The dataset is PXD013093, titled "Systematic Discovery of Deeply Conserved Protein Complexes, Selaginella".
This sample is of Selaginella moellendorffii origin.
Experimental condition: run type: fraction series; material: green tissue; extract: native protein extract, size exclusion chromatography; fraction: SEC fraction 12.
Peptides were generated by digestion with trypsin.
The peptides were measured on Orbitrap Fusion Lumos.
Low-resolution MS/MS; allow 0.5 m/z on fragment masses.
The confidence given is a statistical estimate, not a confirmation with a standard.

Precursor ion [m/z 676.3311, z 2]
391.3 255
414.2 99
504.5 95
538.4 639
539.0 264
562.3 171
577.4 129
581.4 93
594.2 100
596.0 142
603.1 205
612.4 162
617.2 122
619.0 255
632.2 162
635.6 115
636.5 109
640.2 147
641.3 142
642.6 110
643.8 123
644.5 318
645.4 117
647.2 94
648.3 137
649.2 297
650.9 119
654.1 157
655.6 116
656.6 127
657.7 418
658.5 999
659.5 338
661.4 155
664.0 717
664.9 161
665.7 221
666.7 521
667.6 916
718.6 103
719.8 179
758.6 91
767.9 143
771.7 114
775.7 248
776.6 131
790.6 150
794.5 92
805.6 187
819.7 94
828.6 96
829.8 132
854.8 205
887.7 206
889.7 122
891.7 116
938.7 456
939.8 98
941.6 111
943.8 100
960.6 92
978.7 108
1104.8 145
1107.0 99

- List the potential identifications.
  FEHYVEAVETK
Confidence: high
Competing matches: n/a

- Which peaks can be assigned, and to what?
  * 658.5 = b5-H2O
* 667.6 = precursor-H2O 2+
* 538.4 = y9 2+
* 938.7 = y8
* 659.5 = b5-H2O M+1
* 775.7 = y7
* 603.1 = y10 2+
* 805.6 = b6
* 1104.8 = b9
* 776.6 = y7 M+1
* 577.4 = b4
* 414.2 = b3
* 939.8 = y8 M+1

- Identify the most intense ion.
  Ion: b5-H2O. m/z: 658.5. Corresponds to the first 5 residues (FEHYV), charge 1+ after loss of water.